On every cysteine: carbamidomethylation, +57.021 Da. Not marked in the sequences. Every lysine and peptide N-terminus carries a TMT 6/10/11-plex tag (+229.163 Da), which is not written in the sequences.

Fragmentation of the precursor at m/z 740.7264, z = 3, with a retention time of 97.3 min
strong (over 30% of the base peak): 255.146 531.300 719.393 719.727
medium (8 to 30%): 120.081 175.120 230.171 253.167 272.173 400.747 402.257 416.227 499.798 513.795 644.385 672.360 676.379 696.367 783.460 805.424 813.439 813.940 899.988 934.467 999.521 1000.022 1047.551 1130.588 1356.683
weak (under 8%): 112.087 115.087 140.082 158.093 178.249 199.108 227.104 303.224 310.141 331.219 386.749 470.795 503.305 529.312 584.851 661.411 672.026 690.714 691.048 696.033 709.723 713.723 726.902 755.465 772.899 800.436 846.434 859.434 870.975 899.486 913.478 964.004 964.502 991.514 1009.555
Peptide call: TAELRPEM[+15.9949]LEEFLGSPR
Confidence in the match: very high
Elemental formula: C94[13C]4H159N24[15N]O31S
Calculated mass: 2219.1459 Da
Error: +5.2 ppm
Bonds covered: 14 of 16
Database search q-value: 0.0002
Order not shown by the fragments: P6-E7, G14-S15
Matched peaks: 112.087 immonium R-17; 120.081 immonium F; 158.093 y1-17; 175.120 y1; 230.171 intact tag; 255.146 y2-17; 272.173 y2; 303.224 a1; 331.219 b1; 400.747 b5^2; 402.257 b2; 416.227 y4; 503.305 a3; 513.795 b7^2; 529.312 y5; 531.300 b3; 644.385 b4; 676.379 y6; 719.393 precursor-64^3; 719.727 precursor-64^3+i; 772.899 b11^2; 783.460 b5-17; 805.424 y7; 846.434 b12^2; 934.467 y8; 1009.555 b7-17; 1047.551 y9; 1130.588 y10-64; 1356.683 y12-64

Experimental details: The sample under study is from Desulfitobacterium hafniense DCB-2. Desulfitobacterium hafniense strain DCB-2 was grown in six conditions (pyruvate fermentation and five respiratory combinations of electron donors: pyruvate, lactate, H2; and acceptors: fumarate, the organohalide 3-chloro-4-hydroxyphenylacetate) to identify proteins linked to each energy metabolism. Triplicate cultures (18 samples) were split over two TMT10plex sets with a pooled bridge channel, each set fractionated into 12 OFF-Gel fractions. Experimental condition: strain: DCB-2; material: cells; extract: OFF-Gel peptide fraction; fraction: 02. The enzyme used for digestion was trypsin. The peptide ions were fragmented by HCD; the mass spectrometer was Orbitrap Fusion Lumos.